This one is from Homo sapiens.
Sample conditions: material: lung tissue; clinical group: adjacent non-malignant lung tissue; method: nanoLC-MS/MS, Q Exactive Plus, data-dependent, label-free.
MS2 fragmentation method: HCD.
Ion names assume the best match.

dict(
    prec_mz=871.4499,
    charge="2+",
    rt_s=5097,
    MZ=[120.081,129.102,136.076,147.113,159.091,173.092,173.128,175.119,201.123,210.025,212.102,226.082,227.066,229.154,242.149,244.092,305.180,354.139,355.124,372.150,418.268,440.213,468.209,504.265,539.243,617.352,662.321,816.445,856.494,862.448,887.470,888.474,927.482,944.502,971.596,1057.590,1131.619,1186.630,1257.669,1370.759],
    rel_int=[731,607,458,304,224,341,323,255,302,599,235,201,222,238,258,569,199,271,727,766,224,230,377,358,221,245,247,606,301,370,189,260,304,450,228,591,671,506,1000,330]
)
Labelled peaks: y1 +K (147.11); y4 +DEL (504.27); y5 +I (617.35); y7 +AQ (816.45); y8 +Q (944.50); y9 +L (1057.59); y10 +E (1186.63); y11 +A (1257.67); y12 +I (1370.76); b2 +QD (244.09); b3 +Q (372.15); y1-18 (129.10); y8-17 (927.48); b2-18 (226.08); b2-17 (227.07); b3-18 (354.14); b3-17 (355.12); b4-17 (468.21); b5-17 (539.24); p-18^2+ (862.45); internal-QI (242.15)
First choice: QDQIAELQAQIDELK
Est. probability: 99%
Calculated mass: 1740.8894 Da; Protein: Myosin-10 (MYH10, P35580); Measured neutral mass: 1740.885 Da